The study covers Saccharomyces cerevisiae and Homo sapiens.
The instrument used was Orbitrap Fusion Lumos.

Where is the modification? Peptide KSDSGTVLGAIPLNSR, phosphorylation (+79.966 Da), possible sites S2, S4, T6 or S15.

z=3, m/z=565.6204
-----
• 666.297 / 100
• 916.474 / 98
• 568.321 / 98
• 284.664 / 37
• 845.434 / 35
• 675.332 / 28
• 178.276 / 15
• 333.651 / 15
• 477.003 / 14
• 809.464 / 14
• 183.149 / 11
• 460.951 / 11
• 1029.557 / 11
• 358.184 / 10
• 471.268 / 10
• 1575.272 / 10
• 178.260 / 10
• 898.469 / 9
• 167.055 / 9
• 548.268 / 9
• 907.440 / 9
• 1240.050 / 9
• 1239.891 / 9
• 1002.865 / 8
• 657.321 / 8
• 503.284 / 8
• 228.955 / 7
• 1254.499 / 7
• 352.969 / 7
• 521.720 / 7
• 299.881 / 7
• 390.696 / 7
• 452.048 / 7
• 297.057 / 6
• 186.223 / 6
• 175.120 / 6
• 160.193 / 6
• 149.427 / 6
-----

y5 at 666.297, b9 at 845.434 and b10 at 916.474 will fit S15 but will not fit T6. A fit to y5 at 666.297, b9 at 845.434 and b10 at 916.474 is obtained with S15 and not with S4. Localization to S15 is in line with y5 at 666.297, b9 at 845.434 and b10 at 916.474; localization to S2 is not. The modification lies on S15, hence KSDSGTVLGAIPLNS(+79.97)R.

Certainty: 0.99
Annotated peaks: 666.297: y5 | 916.474: b10 | 568.321: y5-H3PO4 | 284.664: y5-H3PO4^2 | 845.434: b9 | 675.332: b7 | 333.651: y5^2 | 809.464: y8-H3PO4 | 1029.557: b11 | 358.184: y3-H3PO4 | 471.268: y4-H3PO4 | 898.469: b10-H2O | 907.440: y8 | 657.321: b7-H2O | 175.120: y1